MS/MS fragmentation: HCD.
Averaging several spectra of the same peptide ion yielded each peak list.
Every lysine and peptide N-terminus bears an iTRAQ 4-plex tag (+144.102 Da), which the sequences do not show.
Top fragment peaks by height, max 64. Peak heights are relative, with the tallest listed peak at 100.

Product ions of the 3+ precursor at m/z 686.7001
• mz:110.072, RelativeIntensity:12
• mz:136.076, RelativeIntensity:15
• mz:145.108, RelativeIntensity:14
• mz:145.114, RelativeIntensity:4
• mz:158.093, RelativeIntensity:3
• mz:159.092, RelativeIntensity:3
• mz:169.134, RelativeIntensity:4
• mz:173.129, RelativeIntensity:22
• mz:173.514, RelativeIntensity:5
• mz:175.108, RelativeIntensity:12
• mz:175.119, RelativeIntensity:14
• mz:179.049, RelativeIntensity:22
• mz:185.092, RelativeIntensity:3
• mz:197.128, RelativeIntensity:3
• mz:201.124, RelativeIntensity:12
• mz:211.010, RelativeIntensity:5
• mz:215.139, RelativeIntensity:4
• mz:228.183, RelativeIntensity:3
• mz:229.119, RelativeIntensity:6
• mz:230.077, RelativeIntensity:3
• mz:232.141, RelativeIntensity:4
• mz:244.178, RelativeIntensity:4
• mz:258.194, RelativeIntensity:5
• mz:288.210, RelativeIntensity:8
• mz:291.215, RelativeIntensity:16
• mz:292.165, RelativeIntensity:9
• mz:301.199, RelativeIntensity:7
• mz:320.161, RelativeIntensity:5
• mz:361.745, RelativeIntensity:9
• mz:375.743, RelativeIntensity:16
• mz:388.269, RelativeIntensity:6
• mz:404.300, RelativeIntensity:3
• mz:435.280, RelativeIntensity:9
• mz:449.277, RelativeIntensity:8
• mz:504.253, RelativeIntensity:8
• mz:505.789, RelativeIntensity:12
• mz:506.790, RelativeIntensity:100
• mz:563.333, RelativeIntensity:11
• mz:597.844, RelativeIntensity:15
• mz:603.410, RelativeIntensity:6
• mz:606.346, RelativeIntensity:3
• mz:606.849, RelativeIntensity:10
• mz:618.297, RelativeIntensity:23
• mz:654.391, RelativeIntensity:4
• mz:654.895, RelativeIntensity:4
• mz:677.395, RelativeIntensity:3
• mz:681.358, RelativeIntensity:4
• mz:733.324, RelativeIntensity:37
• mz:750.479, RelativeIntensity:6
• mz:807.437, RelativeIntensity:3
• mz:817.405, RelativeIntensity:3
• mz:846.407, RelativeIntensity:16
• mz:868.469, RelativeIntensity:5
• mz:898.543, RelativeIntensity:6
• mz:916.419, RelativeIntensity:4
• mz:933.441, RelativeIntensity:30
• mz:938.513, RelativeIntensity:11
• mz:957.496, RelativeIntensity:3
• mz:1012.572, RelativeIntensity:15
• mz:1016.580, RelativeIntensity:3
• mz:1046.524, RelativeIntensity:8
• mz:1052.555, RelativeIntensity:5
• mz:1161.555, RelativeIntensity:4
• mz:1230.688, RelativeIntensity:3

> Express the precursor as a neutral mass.
Neutral mass = 3 × (m/z − 1.00728) = 2057.078 Da.

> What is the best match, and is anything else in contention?
SKVFFDISIDNSNAGR - 0.99

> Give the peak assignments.
145.108 tag ion; 158.093 y_1-17; 173.129 int(IS-28); 175.119 y_1; 201.124 int(IS); 229.119 int(DI); 230.077 int(DN); 232.141 b_1; 375.743 b_4(2+); 449.277 b_5(2+); 504.253 y_5; 506.790 b_6(2+); 563.333 b_7(2+); 597.844 b_8-18(2+); 603.410 b_3; 606.849 b_8(2+); 618.297 y_6; 654.391 b_9-18(2+); 654.895 b_9-18(2+) M+1; 733.324 y_7; 750.479 b_4; 846.407 y_8; 916.419 y_9-17; 933.441 y_9; 1012.572 b_6; 1046.524 y_10; 1161.555 y_11

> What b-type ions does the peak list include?
b1, b3, b4, b5, b6, b7 and b8.

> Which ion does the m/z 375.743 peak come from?
Ion b_4(2+) is the peak at m/z 375.743: the first 4 residues (SKVF), charge 2+.

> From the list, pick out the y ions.
y1, y5, y6, y7, y8, y9, y10 and y11.